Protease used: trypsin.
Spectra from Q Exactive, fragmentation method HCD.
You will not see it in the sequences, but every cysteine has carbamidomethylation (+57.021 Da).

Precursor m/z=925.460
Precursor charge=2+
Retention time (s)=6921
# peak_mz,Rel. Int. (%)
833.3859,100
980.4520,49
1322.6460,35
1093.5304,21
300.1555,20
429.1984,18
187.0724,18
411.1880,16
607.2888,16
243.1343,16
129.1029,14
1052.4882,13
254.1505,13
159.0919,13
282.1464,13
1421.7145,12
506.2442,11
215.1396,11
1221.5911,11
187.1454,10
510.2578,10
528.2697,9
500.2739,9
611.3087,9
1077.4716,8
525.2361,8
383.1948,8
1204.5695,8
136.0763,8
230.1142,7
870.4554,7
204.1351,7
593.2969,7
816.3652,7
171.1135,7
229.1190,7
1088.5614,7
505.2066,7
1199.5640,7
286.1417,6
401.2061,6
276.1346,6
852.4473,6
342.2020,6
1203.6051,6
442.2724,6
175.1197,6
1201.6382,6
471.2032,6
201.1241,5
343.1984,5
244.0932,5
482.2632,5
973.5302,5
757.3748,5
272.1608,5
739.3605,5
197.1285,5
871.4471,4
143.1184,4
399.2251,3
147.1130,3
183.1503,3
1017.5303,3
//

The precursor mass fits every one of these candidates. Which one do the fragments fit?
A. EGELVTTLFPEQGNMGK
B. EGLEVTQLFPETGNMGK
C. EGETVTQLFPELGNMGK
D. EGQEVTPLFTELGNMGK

EGLEVTQLFPETGNMGK, choice B.

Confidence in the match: 99%
Fragment ions: 129.10 -> y1-H2O; 143.12 -> int. GL-CO; 147.11 -> y1; 171.11 -> int. GL; 187.07 -> b2; 201.12 -> int. VT; 204.14 -> y2; 215.14 -> int. LE-CO; 229.12 -> int. EV; 230.11 -> int. TQ; 243.13 -> int. LE; 272.16 -> a3; 282.15 -> b3-H2O; 300.16 -> b3; 342.20 -> int. LEV; 343.20 -> int. TQL; 399.23 -> int. GLEV; 401.21 -> a4; 411.19 -> b4-H2O; 429.20 -> b4; 500.27 -> a5; 506.24 -> y5; 510.26 -> b5-H2O; 528.27 -> b5; 607.29 -> y6; 611.31 -> y11++; 739.36 -> b7-H2O; 757.37 -> b7; 816.37 -> y8-NH3; 833.39 -> y8; 852.45 -> b8-H2O; 870.46 -> b8; 980.45 -> y9; 1017.53 -> b9; 1093.53 -> y10; 1203.61 -> y11-H2O; 1204.57 -> y11-NH3; 1221.59 -> y11; 1322.65 -> y12; 1421.71 -> y13